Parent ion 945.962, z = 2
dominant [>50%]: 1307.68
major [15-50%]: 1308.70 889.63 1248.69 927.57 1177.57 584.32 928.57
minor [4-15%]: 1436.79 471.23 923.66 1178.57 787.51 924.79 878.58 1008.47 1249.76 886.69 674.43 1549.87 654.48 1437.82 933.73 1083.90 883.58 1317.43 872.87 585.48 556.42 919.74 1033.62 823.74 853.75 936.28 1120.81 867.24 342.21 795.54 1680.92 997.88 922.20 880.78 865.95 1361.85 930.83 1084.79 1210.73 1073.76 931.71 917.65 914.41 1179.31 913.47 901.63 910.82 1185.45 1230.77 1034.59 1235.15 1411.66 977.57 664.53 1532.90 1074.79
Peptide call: IPMLEPSDSQEALDFAK (almost certain, 99%)
Molecular formula: C83H131N19O29S | Calculated monoisotopic mass: 1889.9081 Da | Share of listed intensity explained: 43% | Protein match: Indolepyruvate oxidoreductase subunit IorA (SAMN02745229_02347, A0A1M5ZJV5) | Taxon: Butyrivibrio fibrisolvens | Precursor neutral mass: 1889.909 Da | Residues whose order the peaks leave open: P6-D8, S9-E11, A12-L13, D14-K17
Assignments:
664.53 y_6
1008.47 y_9
1307.68 y_12
654.48 y_12^2+
1436.79 y_13
1549.87 y_14
1680.92 y_15
889.63 y_16^2+
342.21 b_3
584.32 b_5
883.58 b_8
1411.66 b_13
1532.90 y_14-NH3
556.42 a_5
585.48 b_5 isotope
1308.70 y_12 isotope
1437.82 y_13 isotope

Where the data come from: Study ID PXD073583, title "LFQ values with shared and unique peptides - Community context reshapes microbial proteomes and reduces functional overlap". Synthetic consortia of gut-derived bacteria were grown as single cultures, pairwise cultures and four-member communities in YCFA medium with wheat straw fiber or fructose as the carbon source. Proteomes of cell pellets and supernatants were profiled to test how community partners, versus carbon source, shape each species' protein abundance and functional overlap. The sample: medium: YCFA medium. Digestion of the proteins employed trypsin. Fragmentation was done with CID. Fragment m/z values are accurate only to about 0.5.